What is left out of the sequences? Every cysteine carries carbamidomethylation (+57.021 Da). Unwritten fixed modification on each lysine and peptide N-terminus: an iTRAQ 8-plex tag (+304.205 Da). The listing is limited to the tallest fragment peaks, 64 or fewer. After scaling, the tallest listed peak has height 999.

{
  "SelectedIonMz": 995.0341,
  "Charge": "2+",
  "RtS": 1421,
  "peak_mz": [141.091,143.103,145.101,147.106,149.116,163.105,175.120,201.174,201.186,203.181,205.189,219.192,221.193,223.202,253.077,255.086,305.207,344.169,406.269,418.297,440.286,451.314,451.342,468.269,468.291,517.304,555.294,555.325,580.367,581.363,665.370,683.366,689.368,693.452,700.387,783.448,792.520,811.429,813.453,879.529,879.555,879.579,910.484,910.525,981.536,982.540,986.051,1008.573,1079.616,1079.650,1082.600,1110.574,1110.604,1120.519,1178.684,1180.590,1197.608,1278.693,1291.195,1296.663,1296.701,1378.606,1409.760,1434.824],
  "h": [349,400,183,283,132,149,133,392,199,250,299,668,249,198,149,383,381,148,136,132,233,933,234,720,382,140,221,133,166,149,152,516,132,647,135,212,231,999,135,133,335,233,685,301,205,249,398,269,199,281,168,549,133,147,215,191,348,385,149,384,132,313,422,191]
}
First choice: YSQQVAESVLEK, 0.99
Modifications: only the fixed ones
Formula: C74[13C]14H145N21[15N]2O28
Monoisotopic mass: 1988.1040 Da
Explained intensity: 49%
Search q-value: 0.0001
Protein match: UspA domain-containing protein (Ahy_A09g044815, A0A445BKW2)
Organism: Arachis hypogaea
Precursor neutral mass: 1988.054 Da
Peaks accounted for:
* 451.31 = y1
* 580.37 = y2
* 693.45 = y3
* 792.52 = y4
* 879.56 = y5
* 1008.57 = y6
* 1079.62 = y7
* 1178.68 = y8
* 1434.82 = y10
* 468.27 = b1
* 683.37 = b3
* 811.43 = b4
* 910.48 = b5
* 981.54 = b6
* 1110.57 = b7
* 1197.61 = b8
* 1296.66 = b9
* 1409.76 = b10
* 1180.59 = b8-NH3
* 440.29 = a1
* 986.05 = parent-H2O²⁺
* 982.54 = b6 isotope

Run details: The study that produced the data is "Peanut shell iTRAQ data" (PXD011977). Biological source: Arachis hypogaea. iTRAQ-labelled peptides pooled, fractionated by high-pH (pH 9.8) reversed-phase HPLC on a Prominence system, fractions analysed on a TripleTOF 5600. Recorded for this sample: run type: fraction series; material: shell; extract: high-pH reversed-phase peptide fraction; itraq channels: mixed treatment conditions. The digest was prepared with trypsin. What were the spectra measured on? TripleTOF 5600.